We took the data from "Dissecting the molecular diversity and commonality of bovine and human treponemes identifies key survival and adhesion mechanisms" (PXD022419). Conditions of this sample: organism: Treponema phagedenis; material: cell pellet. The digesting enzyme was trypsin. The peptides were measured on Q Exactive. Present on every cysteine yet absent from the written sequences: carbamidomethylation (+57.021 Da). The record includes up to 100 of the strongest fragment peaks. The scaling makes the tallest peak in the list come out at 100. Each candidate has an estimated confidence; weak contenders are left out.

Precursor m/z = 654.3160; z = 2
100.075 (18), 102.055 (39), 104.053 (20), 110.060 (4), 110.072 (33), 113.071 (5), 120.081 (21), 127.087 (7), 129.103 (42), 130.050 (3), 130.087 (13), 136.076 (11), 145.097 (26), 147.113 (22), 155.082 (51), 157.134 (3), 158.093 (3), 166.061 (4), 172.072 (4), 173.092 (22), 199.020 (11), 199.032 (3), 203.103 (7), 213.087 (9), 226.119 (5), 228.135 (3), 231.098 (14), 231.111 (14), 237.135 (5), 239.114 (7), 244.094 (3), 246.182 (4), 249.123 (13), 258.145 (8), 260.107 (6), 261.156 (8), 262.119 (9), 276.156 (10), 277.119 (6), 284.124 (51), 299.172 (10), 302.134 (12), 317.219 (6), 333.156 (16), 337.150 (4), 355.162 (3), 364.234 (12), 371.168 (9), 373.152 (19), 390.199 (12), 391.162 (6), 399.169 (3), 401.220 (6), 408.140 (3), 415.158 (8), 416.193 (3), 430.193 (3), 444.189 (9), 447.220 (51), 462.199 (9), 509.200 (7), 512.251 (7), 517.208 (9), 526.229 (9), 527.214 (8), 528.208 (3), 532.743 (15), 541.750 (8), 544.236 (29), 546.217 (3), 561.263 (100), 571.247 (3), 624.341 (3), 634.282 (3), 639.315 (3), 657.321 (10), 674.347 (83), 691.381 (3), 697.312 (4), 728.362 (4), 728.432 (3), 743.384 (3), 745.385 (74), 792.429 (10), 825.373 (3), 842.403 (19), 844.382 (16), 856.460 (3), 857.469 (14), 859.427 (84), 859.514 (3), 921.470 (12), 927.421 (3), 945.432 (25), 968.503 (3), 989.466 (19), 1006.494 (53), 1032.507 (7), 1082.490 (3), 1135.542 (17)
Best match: ATEFNAINGNEK
Certainty: 0.99
Source protein: Uncharacterized protein (FUT82_05430, A0A0B7GX56)
What each peak is: y1 +K = 147.113, y2 +E = 276.156, y3 +N = 390.199, y4 +G = 447.220, y5 +N = 561.263, y6 +I = 674.347, y7 +A = 745.385, y8 +N = 859.427, y9 +F = 1006.494, y10 +E = 1135.542, b2 +AT = 173.092, b3 +E = 302.134, b6 +FNA = 634.282, y1-18 = 129.103, y1-17 = 130.087, y2-18 = 258.145, y4-17 = 430.193, y5-17 = 544.236, y6-17 = 657.321, y7-17 = 728.362, y8-17 = 842.403, y9-17 = 989.466, b2-18 = 155.082, b3-18 = 284.124, b5-17 = 546.217, b8-17 = 844.382, a2 = 145.097, internal NG = 172.072, internal TE-28 = 203.103, internal TE-18 = 213.087, internal IN = 228.135, internal TE = 231.098, internal NE = 244.094, internal EF-28 = 249.123, internal FN = 262.119, internal EF = 277.119, internal NAI = 299.172, internal FNA = 333.156, internal EFN-18 = 373.152, internal EFN = 391.162, internal NGNE = 415.158, internal EFNA = 462.199, imm(E) = 102.055, imm(F) = 120.081